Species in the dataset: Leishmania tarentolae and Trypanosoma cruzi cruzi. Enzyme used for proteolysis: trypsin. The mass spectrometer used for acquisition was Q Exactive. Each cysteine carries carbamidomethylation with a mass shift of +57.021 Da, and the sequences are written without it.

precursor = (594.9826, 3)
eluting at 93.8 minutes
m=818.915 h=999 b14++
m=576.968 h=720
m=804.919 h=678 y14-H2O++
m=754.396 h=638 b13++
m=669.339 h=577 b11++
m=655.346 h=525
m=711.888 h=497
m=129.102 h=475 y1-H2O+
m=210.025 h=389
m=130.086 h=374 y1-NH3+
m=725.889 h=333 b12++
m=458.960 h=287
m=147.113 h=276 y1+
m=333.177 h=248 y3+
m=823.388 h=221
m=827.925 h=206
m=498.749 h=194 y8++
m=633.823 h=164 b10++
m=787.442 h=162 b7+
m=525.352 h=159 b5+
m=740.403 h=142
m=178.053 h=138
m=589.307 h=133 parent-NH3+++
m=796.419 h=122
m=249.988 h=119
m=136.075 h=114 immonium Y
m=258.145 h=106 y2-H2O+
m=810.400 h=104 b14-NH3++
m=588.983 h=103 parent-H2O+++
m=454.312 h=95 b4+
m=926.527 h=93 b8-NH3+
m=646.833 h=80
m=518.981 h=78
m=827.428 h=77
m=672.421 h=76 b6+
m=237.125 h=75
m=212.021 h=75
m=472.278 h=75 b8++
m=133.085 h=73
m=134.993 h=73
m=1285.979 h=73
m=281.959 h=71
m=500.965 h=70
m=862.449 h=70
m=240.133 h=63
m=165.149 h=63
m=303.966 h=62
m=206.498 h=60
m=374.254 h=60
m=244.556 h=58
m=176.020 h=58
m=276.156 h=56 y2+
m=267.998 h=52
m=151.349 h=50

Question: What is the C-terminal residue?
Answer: Residue: lysine (K).

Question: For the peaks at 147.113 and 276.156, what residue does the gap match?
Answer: The difference is 129.043, which corresponds to glutamate (E), residue mass 129.043.

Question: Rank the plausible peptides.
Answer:
1. RIALAFDRYCAIGEK [99%]

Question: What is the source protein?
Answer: Uncharacterized protein (C3747_58g16, A0A2V2WSF1, Trypanosoma cruzi), residues 64 to 78 (other genes whose proteins hold it: 2).

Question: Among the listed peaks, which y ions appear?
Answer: y1, y2, y3 and y8.

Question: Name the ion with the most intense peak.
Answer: m/z 818.915 is b14++: the first 14 residues (RIALAFDRYCAIGE), charge 2+.

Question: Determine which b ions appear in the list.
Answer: b4, b5, b6, b7, b8, b10, b11, b12, b13 and b14.